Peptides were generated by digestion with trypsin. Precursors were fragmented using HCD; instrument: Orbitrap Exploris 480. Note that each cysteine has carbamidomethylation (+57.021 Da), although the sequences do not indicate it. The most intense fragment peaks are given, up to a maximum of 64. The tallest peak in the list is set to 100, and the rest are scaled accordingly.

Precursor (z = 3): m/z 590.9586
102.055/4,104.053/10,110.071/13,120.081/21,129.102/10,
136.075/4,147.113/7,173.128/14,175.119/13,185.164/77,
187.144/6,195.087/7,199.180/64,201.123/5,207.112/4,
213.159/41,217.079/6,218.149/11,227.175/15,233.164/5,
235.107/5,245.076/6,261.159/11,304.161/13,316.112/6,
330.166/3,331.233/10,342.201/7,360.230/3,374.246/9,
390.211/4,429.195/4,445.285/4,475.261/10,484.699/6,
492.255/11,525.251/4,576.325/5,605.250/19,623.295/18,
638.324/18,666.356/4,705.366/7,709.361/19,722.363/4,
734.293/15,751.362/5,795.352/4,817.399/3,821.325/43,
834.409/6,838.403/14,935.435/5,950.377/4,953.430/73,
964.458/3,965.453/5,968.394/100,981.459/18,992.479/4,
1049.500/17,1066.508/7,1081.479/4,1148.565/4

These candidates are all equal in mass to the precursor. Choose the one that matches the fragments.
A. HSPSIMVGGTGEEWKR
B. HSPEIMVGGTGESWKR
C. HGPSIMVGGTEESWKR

HGPSIMVGGTEESWKR, choice C.

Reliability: secure
Peak annotations:
* 102.06 = immonium E
* 104.05 = immonium M
* 110.07 = immonium H
* 175.12 = y1
* 195.09 = b2
* 492.26 = b5
* 525.25 = y9++
* 576.33 = y4
* 623.30 = b6
* 705.37 = y5
* 722.36 = b7
* 817.40 = y15++
* 834.41 = y6
* 992.48 = y8
* 1049.50 = y9
* 1148.57 = y10
Apparently also in the isolation window: LIDEAYTQAR, 2+, precursor 590.30. Ions: b2 227.18, b3 342.20, y4 475.26, y5 638.32, y6 709.36, y7 838.40, y8 953.43, y9 1066.51